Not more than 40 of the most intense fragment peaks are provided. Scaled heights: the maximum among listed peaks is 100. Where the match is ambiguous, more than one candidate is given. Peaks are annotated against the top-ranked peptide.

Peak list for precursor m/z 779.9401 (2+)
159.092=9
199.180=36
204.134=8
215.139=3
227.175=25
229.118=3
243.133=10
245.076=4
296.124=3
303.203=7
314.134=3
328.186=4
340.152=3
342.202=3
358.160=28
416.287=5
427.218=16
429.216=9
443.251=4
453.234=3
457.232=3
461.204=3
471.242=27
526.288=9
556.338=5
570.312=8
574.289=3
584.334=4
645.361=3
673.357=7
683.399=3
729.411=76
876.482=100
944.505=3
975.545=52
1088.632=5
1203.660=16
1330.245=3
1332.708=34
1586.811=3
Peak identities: y2 at 204.134; y3 at 303.203; y4 at 416.287; y7 at 729.411; y8 at 876.482; y9 at 975.545; y10 at 1088.632; y11 at 1203.660; y12 at 1332.708; b2 at 227.175; b4 at 471.242; b5 at 584.334; b6 at 683.399; b4-18 at 453.234; a2 at 199.180; a4 at 443.251; internal-LE-28 at 215.139; internal-DL at 229.118; internal-LE at 243.133; internal-ED at 245.076; internal-PSE-18 at 296.124; internal-PSE at 314.134; internal-DLV at 328.186; internal-LED-18 at 340.152; internal-EIV at 342.202; internal-LED at 358.160; internal-PSEI at 427.218; internal-EDLV at 457.232; internal-FPSE at 461.204; internal-PSEIV at 526.288
Putative peptide: ILEDLVFPSEIVGK 99%
Elemental formula: C73H119N15O22 | Intensity explained: 90% | Bonds covered: 9 of 13 | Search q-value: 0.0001 | Protein match: Small ribosomal subunit protein eS7 (RPS7, P62081) | Species: Homo sapiens | Precursor neutral mass: 1557.866 Da | Specificity: one end was not made by the enzyme | Order not shown by the fragments: P8-E10, G13-K14

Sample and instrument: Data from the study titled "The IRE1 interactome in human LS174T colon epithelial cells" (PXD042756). Source organism: Homo sapiens. Experimental condition: strain: LS174T; material: colon epithelial cell line. Cleaved with trypsin. Acquired on Q Exactive. Note that fragments of known charge are reported as if singly charged.